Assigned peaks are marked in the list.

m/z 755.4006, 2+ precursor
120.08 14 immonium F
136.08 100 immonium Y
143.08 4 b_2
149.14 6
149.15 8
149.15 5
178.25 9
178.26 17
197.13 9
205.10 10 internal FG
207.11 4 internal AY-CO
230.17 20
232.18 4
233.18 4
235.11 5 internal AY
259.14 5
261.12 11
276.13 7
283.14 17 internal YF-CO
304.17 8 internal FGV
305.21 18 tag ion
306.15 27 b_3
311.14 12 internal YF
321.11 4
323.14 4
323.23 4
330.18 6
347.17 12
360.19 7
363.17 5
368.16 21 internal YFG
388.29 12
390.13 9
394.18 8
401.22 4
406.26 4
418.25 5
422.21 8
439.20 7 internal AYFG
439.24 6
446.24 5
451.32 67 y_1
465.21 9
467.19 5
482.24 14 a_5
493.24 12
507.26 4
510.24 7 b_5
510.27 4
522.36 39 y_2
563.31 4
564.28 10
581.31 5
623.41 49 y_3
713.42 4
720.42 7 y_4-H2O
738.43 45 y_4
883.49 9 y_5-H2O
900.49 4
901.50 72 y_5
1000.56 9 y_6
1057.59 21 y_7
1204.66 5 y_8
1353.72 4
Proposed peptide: AAYFGVYDTAK(+304.21) (99%)
Formula: C65[13C]7H105N13[15N]2O20
Calculated mass: 1508.7836 Da
Precursor mass error: +2.0 ppm
Matched intensity: 69%
Backbone bonds with an ion: 9 of 10
Protein match: ADP/ATP translocase 1 (Slc25a4, P48962)
Taxon: Mus musculus
Observed mass: 1508.787 Da
Order not shown by the fragments: none

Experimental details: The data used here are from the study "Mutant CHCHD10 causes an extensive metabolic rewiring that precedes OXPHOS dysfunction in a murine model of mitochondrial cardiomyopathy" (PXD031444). The analysed material came from Mus musculus. Sample conditions: material: heart. The proteins were cleaved with trypsin. Setup: Orbitrap Fusion Lumos, HCD.